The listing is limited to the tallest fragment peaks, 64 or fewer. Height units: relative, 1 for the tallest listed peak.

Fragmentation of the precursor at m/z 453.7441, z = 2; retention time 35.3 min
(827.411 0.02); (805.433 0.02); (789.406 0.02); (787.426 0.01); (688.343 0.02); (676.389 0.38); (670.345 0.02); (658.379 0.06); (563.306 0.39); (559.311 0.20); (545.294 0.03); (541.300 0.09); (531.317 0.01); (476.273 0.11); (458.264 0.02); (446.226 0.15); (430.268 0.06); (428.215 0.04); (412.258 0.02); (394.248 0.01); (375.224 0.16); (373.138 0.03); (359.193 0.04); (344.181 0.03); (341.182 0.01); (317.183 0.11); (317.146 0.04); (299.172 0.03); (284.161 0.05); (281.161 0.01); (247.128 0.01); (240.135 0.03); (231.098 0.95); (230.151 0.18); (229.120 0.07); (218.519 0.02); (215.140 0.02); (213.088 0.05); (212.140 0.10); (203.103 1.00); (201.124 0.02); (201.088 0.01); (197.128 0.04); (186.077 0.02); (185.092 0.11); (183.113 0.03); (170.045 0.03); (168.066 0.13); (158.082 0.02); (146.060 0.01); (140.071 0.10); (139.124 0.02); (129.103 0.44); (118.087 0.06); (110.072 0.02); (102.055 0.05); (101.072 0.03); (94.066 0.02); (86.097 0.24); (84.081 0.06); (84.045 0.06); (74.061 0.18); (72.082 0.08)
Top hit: TEISTKEV
Match probability: 99%
Modified residues: none
Molecular formula: C38H67N9O16
Monoisotopic mass: 905.4706 Da
Precursor error: +3.4 ppm
Bond coverage: 7 of 7
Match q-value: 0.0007
Source protein: Band 4.1-like protein 2 (EPB41L2, O43491)
Protein positions: 887-894
Peak annotations: 72.082 = Imm-V, 74.061 = a1, 84.045 = Imm-E-H2O, 84.081 = Imm-K-NH3, 86.097 = Imm-L/I, 102.055 = Imm-E, 118.087 = y1, 183.113 = internal IS-H2O, 201.124 = internal IS, 203.103 = a2, 212.140 = internal TK-H2O, 213.088 = b2-H2O, 229.120 = y2-H2O, 230.151 = internal TK, 231.098 = b2, 247.128 = y2, 299.172 = internal STK-H2O, 317.183 = internal STK, 341.182 = internal TKE-H2O, 344.181 = b3, 359.193 = internal TKE, 375.224 = y3, 430.268 = internal ISTK, 446.226 = internal STKE, 458.264 = y4-H2O, 476.273 = y4, 545.294 = y5-H2O, 563.306 = y5, 658.379 = y6-H2O, 676.389 = y6, 787.426 = y7-H2O, 789.406 = b7, 805.433 = y7

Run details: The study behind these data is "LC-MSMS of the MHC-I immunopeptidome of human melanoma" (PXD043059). Species: Homo sapiens. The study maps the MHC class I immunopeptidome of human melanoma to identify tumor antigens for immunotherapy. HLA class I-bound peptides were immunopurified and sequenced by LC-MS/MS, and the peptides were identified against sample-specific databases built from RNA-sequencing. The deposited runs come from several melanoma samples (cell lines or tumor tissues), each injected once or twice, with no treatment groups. Recorded for this sample: extract: MHC class I immunoprecipitated peptides. Which protease was used? None; the peptides were measured undigested. Source instrument: orbitrap.